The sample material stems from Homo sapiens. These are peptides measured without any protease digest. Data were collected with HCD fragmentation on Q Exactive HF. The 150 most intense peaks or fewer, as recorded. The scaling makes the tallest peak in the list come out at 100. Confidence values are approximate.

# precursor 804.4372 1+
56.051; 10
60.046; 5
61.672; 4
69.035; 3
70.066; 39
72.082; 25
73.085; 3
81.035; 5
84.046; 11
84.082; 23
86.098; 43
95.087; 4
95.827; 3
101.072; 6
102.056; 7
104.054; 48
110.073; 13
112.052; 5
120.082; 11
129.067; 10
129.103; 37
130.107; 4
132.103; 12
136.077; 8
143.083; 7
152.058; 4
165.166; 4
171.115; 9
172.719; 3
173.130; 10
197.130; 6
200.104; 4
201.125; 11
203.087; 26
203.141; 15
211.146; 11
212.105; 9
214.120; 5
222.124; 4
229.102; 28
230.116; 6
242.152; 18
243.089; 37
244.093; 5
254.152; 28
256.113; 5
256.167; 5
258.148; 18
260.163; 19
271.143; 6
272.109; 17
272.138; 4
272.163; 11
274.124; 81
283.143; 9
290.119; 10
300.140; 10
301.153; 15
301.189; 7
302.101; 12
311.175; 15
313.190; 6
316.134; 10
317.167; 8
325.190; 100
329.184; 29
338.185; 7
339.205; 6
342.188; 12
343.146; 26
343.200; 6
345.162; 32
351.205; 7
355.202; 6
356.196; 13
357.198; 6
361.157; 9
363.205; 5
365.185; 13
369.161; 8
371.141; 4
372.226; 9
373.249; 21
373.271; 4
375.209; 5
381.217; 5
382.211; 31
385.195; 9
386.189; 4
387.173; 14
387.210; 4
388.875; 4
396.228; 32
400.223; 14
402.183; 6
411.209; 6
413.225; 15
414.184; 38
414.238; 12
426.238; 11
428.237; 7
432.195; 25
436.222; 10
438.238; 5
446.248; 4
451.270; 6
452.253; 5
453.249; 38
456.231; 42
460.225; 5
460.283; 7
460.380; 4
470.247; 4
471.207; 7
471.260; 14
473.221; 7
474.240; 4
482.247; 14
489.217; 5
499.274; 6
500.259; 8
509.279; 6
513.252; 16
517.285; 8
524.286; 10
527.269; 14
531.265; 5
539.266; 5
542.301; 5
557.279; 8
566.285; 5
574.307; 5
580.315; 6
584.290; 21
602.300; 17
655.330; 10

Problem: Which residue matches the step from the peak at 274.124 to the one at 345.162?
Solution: A residue mass of 71.037, that of alanine (A), matches the observed gap of 71.038.

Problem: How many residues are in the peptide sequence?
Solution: 9 amino acid residues.

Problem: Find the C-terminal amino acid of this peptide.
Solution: Leucine or isoleucine, L/I.

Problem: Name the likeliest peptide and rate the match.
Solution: AAMASLGAL
Match probability: 99%

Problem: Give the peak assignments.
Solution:
m/z 60.05: immonium S
m/z 86.10: immonium L/I
m/z 104.05: immonium M
m/z 132.10: y1
m/z 143.08: b2
m/z 203.14: y2
m/z 242.15: y3-H2O
m/z 254.15: int. ASL-H2O
m/z 258.15: int. SLG
m/z 260.16: y3
m/z 272.11: int. MAS-H2O
m/z 272.16: int. ASL
m/z 274.12: b3
m/z 290.12: int. MAS
m/z 317.17: a4
m/z 329.18: int. ASLG
m/z 345.16: b4
m/z 361.16: int. AMAS
m/z 373.25: y4
m/z 414.18: b5-H2O
m/z 432.20: b5
m/z 460.28: y5
m/z 527.27: b6-H2O
m/z 574.31: a7
m/z 584.29: b7-H2O
m/z 602.30: b7
m/z 655.33: b8-H2O

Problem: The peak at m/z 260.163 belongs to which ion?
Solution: m/z 260.163 corresponds to y3, i.e. the last 3 residues (GAL), charge 1+.